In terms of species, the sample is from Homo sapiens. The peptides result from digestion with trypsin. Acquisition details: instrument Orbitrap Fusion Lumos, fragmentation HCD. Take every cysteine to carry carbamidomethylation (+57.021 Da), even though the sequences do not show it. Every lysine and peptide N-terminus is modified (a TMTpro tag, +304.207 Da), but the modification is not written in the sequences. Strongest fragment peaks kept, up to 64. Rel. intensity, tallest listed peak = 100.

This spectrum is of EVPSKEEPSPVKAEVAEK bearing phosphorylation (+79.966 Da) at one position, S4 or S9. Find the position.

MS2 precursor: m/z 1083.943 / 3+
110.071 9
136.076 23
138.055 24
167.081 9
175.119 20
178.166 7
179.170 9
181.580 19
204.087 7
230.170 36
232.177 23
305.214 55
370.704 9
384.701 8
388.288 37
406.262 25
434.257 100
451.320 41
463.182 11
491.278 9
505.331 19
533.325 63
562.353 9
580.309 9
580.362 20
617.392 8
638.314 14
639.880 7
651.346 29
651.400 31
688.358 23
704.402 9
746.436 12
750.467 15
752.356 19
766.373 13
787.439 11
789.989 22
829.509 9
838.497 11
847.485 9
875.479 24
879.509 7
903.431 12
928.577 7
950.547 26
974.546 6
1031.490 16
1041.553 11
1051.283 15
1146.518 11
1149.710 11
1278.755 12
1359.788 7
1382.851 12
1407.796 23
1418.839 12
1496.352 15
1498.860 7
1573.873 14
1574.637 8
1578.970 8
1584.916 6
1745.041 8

There is a fit between b5 at 1149.710, b6 at 1278.755 and b7 at 1407.796 and S9, and none between b5 at 1149.710, b6 at 1278.755 and b7 at 1407.796 and S4. Answer: S9 (EVPSKEEPS(+79.97)PVKAEVAEK).

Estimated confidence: 99%
Fragment assignments: 305.21: intact tag | 406.26: a1 | 434.26: b1 | 451.32: y1 | 505.33: a2 | 533.33: b2 | 562.35: y2-H2O | 580.36: y2 | 617.39: internal-PSK | 639.88: b6++ | 651.40: y3 | 704.40: b7++ | 746.44: internal-PSKE | 750.47: y4 | 787.44: b9-H3PO4++ | 789.99: y9++ | 829.51: internal-PVKAE | 875.48: internal-PSKEE | 879.51: y5 | 928.58: internal-PVKAEV | 950.55: y6 | 1051.28: prec-H3PO4+++ | 1149.71: b5 | 1278.76: b6 | 1359.79: y17-H3PO4++ | 1382.85: y7 | 1407.80: b7 | 1573.87: b9-H3PO4 | 1578.97: y9 | 1745.04: y11-H3PO4